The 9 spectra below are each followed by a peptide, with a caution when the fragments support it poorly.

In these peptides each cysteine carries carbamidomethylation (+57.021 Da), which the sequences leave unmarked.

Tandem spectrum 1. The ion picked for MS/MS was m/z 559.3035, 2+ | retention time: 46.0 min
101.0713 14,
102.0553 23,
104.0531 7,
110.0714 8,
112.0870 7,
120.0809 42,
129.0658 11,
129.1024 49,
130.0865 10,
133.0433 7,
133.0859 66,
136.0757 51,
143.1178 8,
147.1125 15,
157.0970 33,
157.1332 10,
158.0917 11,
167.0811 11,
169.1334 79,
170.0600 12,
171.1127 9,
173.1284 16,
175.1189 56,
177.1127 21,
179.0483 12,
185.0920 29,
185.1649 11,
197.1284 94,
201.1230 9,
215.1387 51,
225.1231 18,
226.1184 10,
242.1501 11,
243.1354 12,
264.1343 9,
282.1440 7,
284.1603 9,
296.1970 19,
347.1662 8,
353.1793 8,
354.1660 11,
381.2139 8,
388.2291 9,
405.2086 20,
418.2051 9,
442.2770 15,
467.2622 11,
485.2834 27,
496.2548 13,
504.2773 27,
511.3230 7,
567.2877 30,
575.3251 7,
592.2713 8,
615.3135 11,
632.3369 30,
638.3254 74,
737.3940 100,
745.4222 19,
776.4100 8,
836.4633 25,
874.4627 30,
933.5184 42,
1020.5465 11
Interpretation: PSPVVAAFSSR
Reliability: 99%
Modifications: none; Molecular formula: C50H80N14O15
Fragment matches:
101.0713 14 "n/a",
102.0553 23 "n/a",
104.0531 7 "n/a",
110.0714 8 "n/a",
112.0870 7 "R-NH3 immonium",
120.0809 42 "F immonium",
129.0658 11 "n/a",
129.1024 49 "n/a",
130.0865 10 "n/a",
133.0433 7 "n/a",
133.0859 66 "n/a",
136.0757 51 "n/a",
143.1178 8 "n/a",
147.1125 15 "n/a",
157.0970 33 "a2",
157.1332 10 "n/a",
158.0917 11 "y1-NH3",
167.0811 11 "b2-H2O",
169.1334 79 "n/a",
170.0600 12 "n/a",
171.1127 9 "n/a",
173.1284 16 "n/a",
175.1189 56 "y1",
177.1127 21 "n/a",
179.0483 12 "n/a",
185.0920 29 "b2",
185.1649 11 "n/a",
197.1284 94 "n/a",
201.1230 9 "n/a",
215.1387 51 "n/a",
225.1231 18 "n/a",
226.1184 10 "n/a",
242.1501 11 "internal VAA",
243.1354 12 "n/a",
264.1343 9 "b3-H2O",
282.1440 7 "b3",
284.1603 9 "internal SPV",
296.1970 19 "internal PVV",
347.1662 8 "n/a",
353.1793 8 "n/a",
354.1660 11 "n/a",
381.2139 8 "b4",
388.2291 9 "n/a",
405.2086 20 "n/a",
418.2051 9 "n/a",
442.2770 15 "n/a",
467.2622 11 "y9^2+",
485.2834 27 "n/a",
496.2548 13 "y4",
504.2773 27 "n/a",
511.3230 7 "n/a",
567.2877 30 "y5",
575.3251 7 "n/a",
592.2713 8 "n/a",
615.3135 11 "n/a",
632.3369 30 "n/a",
638.3254 74 "y6",
737.3940 100 "y7",
745.4222 19 "n/a",
776.4100 8 "n/a",
836.4633 25 "y8",
874.4627 30 "n/a",
933.5184 42 "y9",
1020.5465 11 "y10"

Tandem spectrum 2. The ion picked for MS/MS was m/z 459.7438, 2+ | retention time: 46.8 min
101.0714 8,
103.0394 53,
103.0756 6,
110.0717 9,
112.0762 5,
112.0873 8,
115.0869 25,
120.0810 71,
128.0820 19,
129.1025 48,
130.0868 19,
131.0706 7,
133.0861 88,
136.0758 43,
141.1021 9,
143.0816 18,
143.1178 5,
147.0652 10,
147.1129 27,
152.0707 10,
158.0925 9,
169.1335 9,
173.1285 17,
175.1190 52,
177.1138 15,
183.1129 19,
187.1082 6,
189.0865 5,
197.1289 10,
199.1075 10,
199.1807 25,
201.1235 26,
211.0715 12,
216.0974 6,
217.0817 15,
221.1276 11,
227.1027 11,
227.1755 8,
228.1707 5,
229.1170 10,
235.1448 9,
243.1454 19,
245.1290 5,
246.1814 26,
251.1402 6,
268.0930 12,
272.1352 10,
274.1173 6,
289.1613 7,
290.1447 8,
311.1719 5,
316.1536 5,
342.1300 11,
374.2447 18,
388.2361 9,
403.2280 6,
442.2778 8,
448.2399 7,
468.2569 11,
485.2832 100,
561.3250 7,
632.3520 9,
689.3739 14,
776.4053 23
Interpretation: VEQLCIR selected as M+1
Reliability: 25%
Next best: VEQICLR selected as M+1 [25%]; KNDVESVK [15%]
Fragment matches, taking the likeliest candidate:
101.0714 8 "Q immonium",
103.0394 53 "n/a",
103.0756 6 "n/a",
110.0717 9 "n/a",
112.0762 5 "n/a",
112.0873 8 "R-NH3 immonium",
115.0869 25 "n/a",
120.0810 71 "n/a",
128.0820 19 "n/a",
129.1025 48 "n/a",
130.0868 19 "n/a",
131.0706 7 "n/a",
133.0861 88 "n/a",
136.0758 43 "n/a",
141.1021 9 "n/a",
143.0816 18 "n/a",
143.1178 5 "n/a",
147.0652 10 "n/a",
147.1129 27 "n/a",
152.0707 10 "n/a",
158.0925 9 "y1-NH3",
169.1335 9 "n/a",
173.1285 17 "n/a",
175.1190 52 "y1",
177.1138 15 "n/a",
183.1129 19 "n/a",
187.1082 6 "n/a",
189.0865 5 "n/a",
197.1289 10 "n/a",
199.1075 10 "n/a",
199.1807 25 "n/a",
201.1235 26 "a2",
211.0715 12 "n/a",
216.0974 6 "n/a",
217.0817 15 "n/a",
221.1276 11 "n/a",
227.1027 11 "n/a",
227.1755 8 "n/a",
228.1707 5 "n/a",
229.1170 10 "b2",
235.1448 9 "n/a",
243.1454 19 "n/a",
245.1290 5 "n/a",
246.1814 26 "n/a",
251.1402 6 "n/a",
268.0930 12 "n/a",
272.1352 10 "n/a",
274.1173 6 "n/a",
289.1613 7 "n/a",
290.1447 8 "n/a",
311.1719 5 "n/a",
316.1536 5 "n/a",
342.1300 11 "n/a",
374.2447 18 "n/a",
388.2361 9 "n/a",
403.2280 6 "n/a",
442.2778 8 "n/a",
448.2399 7 "y3",
468.2569 11 "n/a",
485.2832 100 "n/a",
561.3250 7 "y4",
632.3520 9 "n/a",
689.3739 14 "y5",
776.4053 23 "n/a"

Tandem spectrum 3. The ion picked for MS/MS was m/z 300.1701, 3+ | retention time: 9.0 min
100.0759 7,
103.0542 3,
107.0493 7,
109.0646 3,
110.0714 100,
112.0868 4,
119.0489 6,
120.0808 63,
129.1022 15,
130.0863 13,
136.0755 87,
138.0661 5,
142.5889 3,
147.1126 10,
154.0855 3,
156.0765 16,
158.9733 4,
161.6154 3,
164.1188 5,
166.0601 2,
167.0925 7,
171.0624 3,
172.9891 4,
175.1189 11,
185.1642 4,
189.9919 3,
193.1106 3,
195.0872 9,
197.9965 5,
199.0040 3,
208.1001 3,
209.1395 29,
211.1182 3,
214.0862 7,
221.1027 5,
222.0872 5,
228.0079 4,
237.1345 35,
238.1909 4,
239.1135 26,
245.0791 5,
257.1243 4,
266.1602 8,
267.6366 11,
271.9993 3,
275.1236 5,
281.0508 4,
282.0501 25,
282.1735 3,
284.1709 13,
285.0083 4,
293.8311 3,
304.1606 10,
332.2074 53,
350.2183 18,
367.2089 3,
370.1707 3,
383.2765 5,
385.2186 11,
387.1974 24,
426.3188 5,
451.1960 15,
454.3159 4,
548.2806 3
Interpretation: HVLYTHK selected as M+1
Reliability: 95%
Modifications: none; Molecular formula: C42H64N12O10
Fragment matches:
100.0759 7 "n/a",
103.0542 3 "n/a",
107.0493 7 "n/a",
109.0646 3 "n/a",
110.0714 100 "H immonium",
112.0868 4 "n/a",
119.0489 6 "n/a",
120.0808 63 "n/a",
129.1022 15 "y1-H2O",
130.0863 13 "y1-NH3",
136.0755 87 "Y immonium",
138.0661 5 "n/a",
142.5889 3 "y2^2+",
147.1126 10 "y1",
154.0855 3 "n/a",
156.0765 16 "n/a",
158.9733 4 "n/a",
161.6154 3 "n/a",
164.1188 5 "n/a",
166.0601 2 "n/a",
167.0925 7 "n/a",
171.0624 3 "n/a",
172.9891 4 "n/a",
175.1189 11 "n/a",
185.1642 4 "n/a",
189.9919 3 "n/a",
193.1106 3 "y3^2+",
195.0872 9 "n/a",
197.9965 5 "n/a",
199.0040 3 "n/a",
208.1001 3 "n/a",
209.1395 29 "a2",
211.1182 3 "internal TH-CO",
214.0862 7 "n/a",
221.1027 5 "internal TH-H2O",
222.0872 5 "n/a",
228.0079 4 "n/a",
237.1345 35 "b2",
238.1909 4 "n/a",
239.1135 26 "internal TH",
245.0791 5 "n/a",
257.1243 4 "n/a",
266.1602 8 "y2-H2O",
267.6366 11 "n/a",
271.9993 3 "n/a",
275.1236 5 "n/a",
281.0508 4 "n/a",
282.0501 25 "n/a",
282.1735 3 "n/a",
284.1709 13 "y2",
285.0083 4 "n/a",
293.8311 3 "prec-H2O^3+",
304.1606 10 "n/a",
332.2074 53 "b3-H2O",
350.2183 18 "b3",
367.2089 3 "y3-H2O",
370.1707 3 "n/a",
383.2765 5 "n/a",
385.2186 11 "y3",
387.1974 24 "n/a",
426.3188 5 "n/a",
451.1960 15 "n/a",
454.3159 4 "n/a",
548.2806 3 "y4"

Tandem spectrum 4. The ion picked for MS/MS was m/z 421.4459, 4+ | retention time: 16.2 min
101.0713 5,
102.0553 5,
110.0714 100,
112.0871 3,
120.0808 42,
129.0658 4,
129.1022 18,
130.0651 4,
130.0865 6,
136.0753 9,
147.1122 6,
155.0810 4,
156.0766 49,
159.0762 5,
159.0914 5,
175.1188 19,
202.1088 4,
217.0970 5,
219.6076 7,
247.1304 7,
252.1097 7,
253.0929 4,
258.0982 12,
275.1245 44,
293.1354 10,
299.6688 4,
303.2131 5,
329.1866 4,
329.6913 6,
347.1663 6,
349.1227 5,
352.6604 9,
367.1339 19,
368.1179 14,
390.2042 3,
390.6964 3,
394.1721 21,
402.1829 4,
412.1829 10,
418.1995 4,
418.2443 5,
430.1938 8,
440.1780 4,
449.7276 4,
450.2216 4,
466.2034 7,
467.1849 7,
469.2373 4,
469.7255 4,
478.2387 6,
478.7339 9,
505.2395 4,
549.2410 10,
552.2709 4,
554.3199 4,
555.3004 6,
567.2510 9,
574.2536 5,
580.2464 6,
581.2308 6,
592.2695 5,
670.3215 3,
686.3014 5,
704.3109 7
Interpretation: HNDVNFGTQDHN(deam)RK
Reliability: 90%
Modifications: deamidation on N12; Molecular formula: C69H103N25O25
Fragment matches:
101.0713 5 "Q immonium",
102.0553 5 "n/a",
110.0714 100 "H immonium",
112.0871 3 "R-NH3 immonium",
120.0808 42 "F immonium",
129.0658 4 "n/a",
129.1022 18 "y1-H2O",
130.0651 4 "n/a",
130.0865 6 "y1-NH3",
136.0753 9 "n/a",
147.1122 6 "y1",
155.0810 4 "n/a",
156.0766 49 "n/a",
159.0762 5 "n/a",
159.0914 5 "n/a",
175.1188 19 "n/a",
202.1088 4 "n/a",
217.0970 5 "n/a",
219.6076 7 "n/a",
247.1304 7 "n/a",
252.1097 7 "b2",
253.0929 4 "n/a",
258.0982 12 "n/a",
275.1245 44 "n/a",
293.1354 10 "n/a",
299.6688 4 "n/a",
303.2131 5 "y2",
329.1866 4 "n/a",
329.6913 6 "n/a",
347.1663 6 "n/a",
349.1227 5 "b3-H2O",
352.6604 9 "n/a",
367.1339 19 "b3",
368.1179 14 "internal DHN(deam)",
390.2042 3 "n/a",
390.6964 3 "y6-H2O^2+",
394.1721 21 "n/a",
402.1829 4 "n/a",
412.1829 10 "n/a",
418.1995 4 "n/a",
418.2443 5 "y3",
430.1938 8 "n/a",
440.1780 4 "n/a",
449.7276 4 "n/a",
450.2216 4 "y7^2+",
466.2034 7 "b4",
467.1849 7 "n/a",
469.2373 4 "n/a",
469.7255 4 "y8-H2O^2+",
478.2387 6 "n/a",
478.7339 9 "y8^2+",
505.2395 4 "n/a",
549.2410 10 "n/a",
552.2709 4 "y9^2+",
554.3199 4 "n/a",
555.3004 6 "y4",
567.2510 9 "n/a",
574.2536 5 "n/a",
580.2464 6 "b5",
581.2308 6 "n/a",
592.2695 5 "n/a",
670.3215 3 "y5",
686.3014 5 "n/a",
704.3109 7 "n/a"

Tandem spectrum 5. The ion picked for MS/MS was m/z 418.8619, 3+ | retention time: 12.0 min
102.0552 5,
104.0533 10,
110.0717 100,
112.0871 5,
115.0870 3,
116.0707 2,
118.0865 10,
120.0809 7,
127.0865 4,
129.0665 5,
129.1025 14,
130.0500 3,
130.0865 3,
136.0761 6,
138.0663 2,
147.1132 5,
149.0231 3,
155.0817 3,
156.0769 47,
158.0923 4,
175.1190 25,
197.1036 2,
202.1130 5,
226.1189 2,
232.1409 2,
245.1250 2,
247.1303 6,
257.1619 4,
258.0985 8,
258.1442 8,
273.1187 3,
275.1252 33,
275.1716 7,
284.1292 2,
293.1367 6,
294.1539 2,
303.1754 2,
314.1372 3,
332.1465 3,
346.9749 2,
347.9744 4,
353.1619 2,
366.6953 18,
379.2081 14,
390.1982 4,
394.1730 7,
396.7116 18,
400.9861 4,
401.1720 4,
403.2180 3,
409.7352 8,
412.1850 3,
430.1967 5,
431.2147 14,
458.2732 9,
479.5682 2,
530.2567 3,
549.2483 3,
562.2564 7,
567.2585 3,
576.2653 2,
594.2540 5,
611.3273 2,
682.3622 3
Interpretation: HHGVMVGM(ox)N(deam)QK
Reliability: 99%
Modifications: oxidation on M8 and deamidation on N9; Molecular formula: C51H83N17O16S2
Fragment matches:
102.0552 5 "n/a",
104.0533 10 "M immonium",
110.0717 100 "H immonium",
112.0871 5 "n/a",
115.0870 3 "n/a",
116.0707 2 "n/a",
118.0865 10 "n/a",
120.0809 7 "n/a",
127.0865 4 "n/a",
129.0665 5 "n/a",
129.1025 14 "y1-H2O",
130.0500 3 "n/a",
130.0865 3 "y1-NH3",
136.0761 6 "n/a",
138.0663 2 "b2^2+",
147.1132 5 "y1",
149.0231 3 "n/a",
155.0817 3 "n/a",
156.0769 47 "n/a",
158.0923 4 "n/a",
175.1190 25 "n/a",
197.1036 2 "n/a",
202.1130 5 "n/a",
226.1189 2 "n/a",
232.1409 2 "n/a",
245.1250 2 "n/a",
247.1303 6 "a2",
257.1619 4 "y2-H2O",
258.0985 8 "n/a",
258.1442 8 "y2-NH3",
273.1187 3 "n/a",
275.1252 33 "b2",
275.1716 7 "y2",
284.1292 2 "n/a",
293.1367 6 "n/a",
294.1539 2 "internal HGV",
303.1754 2 "n/a",
314.1372 3 "b3-H2O",
332.1465 3 "b3",
346.9749 2 "n/a",
347.9744 4 "n/a",
353.1619 2 "n/a",
366.6953 18 "n/a",
379.2081 14 "n/a",
390.1982 4 "y3",
394.1730 7 "n/a",
396.7116 18 "n/a",
400.9861 4 "n/a",
401.1720 4 "n/a",
403.2180 3 "a4",
409.7352 8 "n/a",
412.1850 3 "n/a",
430.1967 5 "n/a",
431.2147 14 "b4",
458.2732 9 "n/a",
479.5682 2 "n/a",
530.2567 3 "y5-CH4SO",
549.2483 3 "n/a",
562.2564 7 "b5",
567.2585 3 "n/a",
576.2653 2 "n/a",
594.2540 5 "y5",
611.3273 2 "n/a",
682.3622 3 "n/a"

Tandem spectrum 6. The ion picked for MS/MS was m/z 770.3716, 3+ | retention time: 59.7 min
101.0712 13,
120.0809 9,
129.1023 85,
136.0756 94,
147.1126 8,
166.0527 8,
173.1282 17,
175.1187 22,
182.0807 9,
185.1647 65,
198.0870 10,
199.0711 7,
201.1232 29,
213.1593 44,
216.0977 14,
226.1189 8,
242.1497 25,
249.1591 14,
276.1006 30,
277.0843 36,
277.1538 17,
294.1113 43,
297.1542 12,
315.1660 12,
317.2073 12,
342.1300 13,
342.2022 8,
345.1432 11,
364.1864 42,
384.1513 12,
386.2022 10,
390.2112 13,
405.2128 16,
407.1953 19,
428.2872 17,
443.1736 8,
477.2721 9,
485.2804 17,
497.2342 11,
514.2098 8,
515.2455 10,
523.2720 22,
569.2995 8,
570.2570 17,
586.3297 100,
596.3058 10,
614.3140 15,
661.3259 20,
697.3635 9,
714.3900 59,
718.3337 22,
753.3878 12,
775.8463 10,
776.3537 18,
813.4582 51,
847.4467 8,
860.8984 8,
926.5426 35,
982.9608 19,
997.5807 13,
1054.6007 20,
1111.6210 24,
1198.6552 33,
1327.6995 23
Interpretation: TDKPFGIN(deam)GSMDLRDGVDASGR
Reliability: 90%
Modifications: deamidation on N8; Molecular formula: C95H153N29O36S
Fragment matches:
101.0712 13 "n/a",
120.0809 9 "F immonium",
129.1023 85 "n/a",
136.0756 94 "n/a",
147.1126 8 "n/a",
166.0527 8 "n/a",
173.1282 17 "n/a",
175.1187 22 "y1",
182.0807 9 "n/a",
185.1647 65 "n/a",
198.0870 10 "n/a",
199.0711 7 "b2-H2O",
201.1232 29 "n/a",
213.1593 44 "n/a",
216.0977 14 "n/a",
226.1189 8 "n/a",
242.1497 25 "n/a",
249.1591 14 "n/a",
276.1006 30 "n/a",
277.0843 36 "n/a",
277.1538 17 "n/a",
294.1113 43 "n/a",
297.1542 12 "n/a",
315.1660 12 "n/a",
317.2073 12 "n/a",
342.1300 13 "n/a",
342.2022 8 "n/a",
345.1432 11 "n/a",
364.1864 42 "n/a",
384.1513 12 "n/a",
386.2022 10 "n/a",
390.2112 13 "y4",
405.2128 16 "n/a",
407.1953 19 "n/a",
428.2872 17 "n/a",
443.1736 8 "n/a",
477.2721 9 "n/a",
485.2804 17 "n/a",
497.2342 11 "n/a",
514.2098 8 "n/a",
515.2455 10 "n/a",
523.2720 22 "y10^2+",
569.2995 8 "n/a",
570.2570 17 "n/a",
586.3297 100 "n/a",
596.3058 10 "n/a",
614.3140 15 "n/a",
661.3259 20 "y7",
697.3635 9 "n/a",
714.3900 59 "n/a",
718.3337 22 "y14^2+",
753.3878 12 "n/a",
775.8463 10 "y15^2+",
776.3537 18 "y8",
813.4582 51 "n/a",
847.4467 8 "n/a",
860.8984 8 "y17^2+",
926.5426 35 "n/a",
982.9608 19 "y19^2+",
997.5807 13 "n/a",
1054.6007 20 "n/a",
1111.6210 24 "n/a",
1198.6552 33 "n/a",
1327.6995 23 "n/a"

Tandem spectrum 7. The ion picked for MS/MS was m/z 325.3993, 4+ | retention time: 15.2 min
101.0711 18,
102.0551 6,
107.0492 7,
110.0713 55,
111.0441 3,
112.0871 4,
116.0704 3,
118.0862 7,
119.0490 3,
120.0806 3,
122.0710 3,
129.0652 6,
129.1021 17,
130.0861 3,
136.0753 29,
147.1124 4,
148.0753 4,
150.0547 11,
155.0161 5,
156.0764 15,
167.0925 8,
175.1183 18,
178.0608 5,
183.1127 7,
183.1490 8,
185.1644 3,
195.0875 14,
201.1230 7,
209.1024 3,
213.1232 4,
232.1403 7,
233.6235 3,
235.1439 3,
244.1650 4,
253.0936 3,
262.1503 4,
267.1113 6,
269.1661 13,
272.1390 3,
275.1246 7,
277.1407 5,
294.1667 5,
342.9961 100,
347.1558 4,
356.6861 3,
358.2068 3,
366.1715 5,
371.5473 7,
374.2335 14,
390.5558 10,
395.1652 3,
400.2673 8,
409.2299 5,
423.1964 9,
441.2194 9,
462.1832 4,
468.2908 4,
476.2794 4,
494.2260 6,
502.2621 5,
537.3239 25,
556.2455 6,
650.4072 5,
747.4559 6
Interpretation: IVYDDHN(deam)HER
Reliability: 75%
Fragment matches:
101.0711 18 "n/a",
102.0551 6 "E immonium",
107.0492 7 "n/a",
110.0713 55 "H immonium",
111.0441 3 "n/a",
112.0871 4 "R-NH3 immonium",
116.0704 3 "n/a",
118.0862 7 "n/a",
119.0490 3 "n/a",
120.0806 3 "n/a",
122.0710 3 "n/a",
129.0652 6 "n/a",
129.1021 17 "n/a",
130.0861 3 "n/a",
136.0753 29 "Y immonium",
147.1124 4 "n/a",
148.0753 4 "n/a",
150.0547 11 "n/a",
155.0161 5 "n/a",
156.0764 15 "n/a",
167.0925 8 "n/a",
175.1183 18 "y1",
178.0608 5 "n/a",
183.1127 7 "n/a",
183.1490 8 "n/a",
185.1644 3 "a2",
195.0875 14 "n/a",
201.1230 7 "n/a",
209.1024 3 "n/a",
213.1232 4 "n/a",
232.1403 7 "n/a",
233.6235 3 "n/a",
235.1439 3 "n/a",
244.1650 4 "n/a",
253.0936 3 "n/a",
262.1503 4 "n/a",
267.1113 6 "n/a",
269.1661 13 "n/a",
272.1390 3 "n/a",
275.1246 7 "n/a",
277.1407 5 "n/a",
294.1667 5 "n/a",
342.9961 100 "n/a",
347.1558 4 "y5^2+",
356.6861 3 "n/a",
358.2068 3 "n/a",
366.1715 5 "n/a",
371.5473 7 "n/a",
374.2335 14 "n/a",
390.5558 10 "n/a",
395.1652 3 "n/a",
400.2673 8 "n/a",
409.2299 5 "n/a",
423.1964 9 "n/a",
441.2194 9 "y3",
462.1832 4 "y7^2+",
468.2908 4 "n/a",
476.2794 4 "n/a",
494.2260 6 "n/a",
502.2621 5 "n/a",
537.3239 25 "n/a",
556.2455 6 "y4",
650.4072 5 "n/a",
747.4559 6 "n/a"

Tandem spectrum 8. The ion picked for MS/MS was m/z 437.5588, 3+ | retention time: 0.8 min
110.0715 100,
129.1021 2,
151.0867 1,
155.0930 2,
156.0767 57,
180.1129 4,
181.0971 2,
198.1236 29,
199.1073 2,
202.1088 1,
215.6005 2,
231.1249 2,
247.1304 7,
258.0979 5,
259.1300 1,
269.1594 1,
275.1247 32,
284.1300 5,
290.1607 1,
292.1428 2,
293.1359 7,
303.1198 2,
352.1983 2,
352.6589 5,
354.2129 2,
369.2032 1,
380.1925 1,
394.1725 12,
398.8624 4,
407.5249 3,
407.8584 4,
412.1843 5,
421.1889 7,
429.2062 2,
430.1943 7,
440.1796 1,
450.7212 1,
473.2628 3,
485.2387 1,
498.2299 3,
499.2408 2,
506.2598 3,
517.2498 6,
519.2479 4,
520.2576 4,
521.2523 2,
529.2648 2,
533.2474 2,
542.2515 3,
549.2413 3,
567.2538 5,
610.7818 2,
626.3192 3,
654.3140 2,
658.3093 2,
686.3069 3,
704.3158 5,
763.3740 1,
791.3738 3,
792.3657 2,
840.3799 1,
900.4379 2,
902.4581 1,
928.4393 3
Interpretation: none found

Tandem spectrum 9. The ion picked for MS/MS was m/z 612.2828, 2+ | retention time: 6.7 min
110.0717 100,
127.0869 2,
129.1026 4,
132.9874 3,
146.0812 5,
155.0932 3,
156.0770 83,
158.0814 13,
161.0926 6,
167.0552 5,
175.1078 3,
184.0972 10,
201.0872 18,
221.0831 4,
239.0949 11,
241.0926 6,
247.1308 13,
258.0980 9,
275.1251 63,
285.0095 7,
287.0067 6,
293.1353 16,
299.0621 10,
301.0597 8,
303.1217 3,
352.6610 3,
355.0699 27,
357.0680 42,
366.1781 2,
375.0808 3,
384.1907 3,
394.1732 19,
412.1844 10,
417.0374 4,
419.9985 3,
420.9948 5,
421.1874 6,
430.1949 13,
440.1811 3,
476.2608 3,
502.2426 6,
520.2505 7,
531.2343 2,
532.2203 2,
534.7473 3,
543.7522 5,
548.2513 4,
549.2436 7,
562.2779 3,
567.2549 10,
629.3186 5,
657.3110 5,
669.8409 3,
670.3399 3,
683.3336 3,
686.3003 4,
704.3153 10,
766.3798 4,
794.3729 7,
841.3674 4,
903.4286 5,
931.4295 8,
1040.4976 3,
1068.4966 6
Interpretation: HHHHHQ(deam)FSR
Reliability: 95%
Modifications: deamidation on Q6; Molecular formula: C53H70N22O13
Fragment matches:
110.0717 100 "H immonium",
127.0869 2 "n/a",
129.1026 4 "n/a",
132.9874 3 "n/a",
146.0812 5 "n/a",
155.0932 3 "n/a",
156.0770 83 "n/a",
158.0814 13 "n/a",
161.0926 6 "n/a",
167.0552 5 "n/a",
175.1078 3 "n/a",
184.0972 10 "n/a",
201.0872 18 "n/a",
221.0831 4 "n/a",
239.0949 11 "n/a",
241.0926 6 "n/a",
247.1308 13 "a2",
258.0980 9 "n/a",
275.1251 63 "b2",
285.0095 7 "n/a",
287.0067 6 "n/a",
293.1353 16 "n/a",
299.0621 10 "n/a",
301.0597 8 "n/a",
303.1217 3 "n/a",
352.6610 3 "n/a",
355.0699 27 "n/a",
357.0680 42 "n/a",
366.1781 2 "n/a",
375.0808 3 "n/a",
384.1907 3 "a3",
394.1732 19 "b3-H2O",
412.1844 10 "b3",
417.0374 4 "n/a",
419.9985 3 "n/a",
420.9948 5 "n/a",
421.1874 6 "n/a",
430.1949 13 "n/a",
440.1811 3 "n/a",
476.2608 3 "n/a",
502.2426 6 "n/a",
520.2505 7 "y4-H2O",
531.2343 2 "b4-H2O",
532.2203 2 "n/a",
534.7473 3 "y8-H2O^2+",
543.7522 5 "y8^2+",
548.2513 4 "n/a",
549.2436 7 "b4",
562.2779 3 "n/a",
567.2549 10 "n/a",
629.3186 5 "n/a",
657.3110 5 "y5-H2O",
669.8409 3 "n/a",
670.3399 3 "n/a",
683.3336 3 "n/a",
686.3003 4 "b5",
704.3153 10 "n/a",
766.3798 4 "n/a",
794.3729 7 "y6-H2O",
841.3674 4 "n/a",
903.4286 5 "n/a",
931.4295 8 "y7-H2O",
1040.4976 3 "n/a",
1068.4966 6 "y8-H2O"

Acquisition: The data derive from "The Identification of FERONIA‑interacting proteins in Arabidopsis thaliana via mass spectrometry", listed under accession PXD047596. Source species: Arabidopsis thaliana. Digest: trypsin. The mass spectrometer used was Q Exactive HF-X, with HCD as the fragmentation method.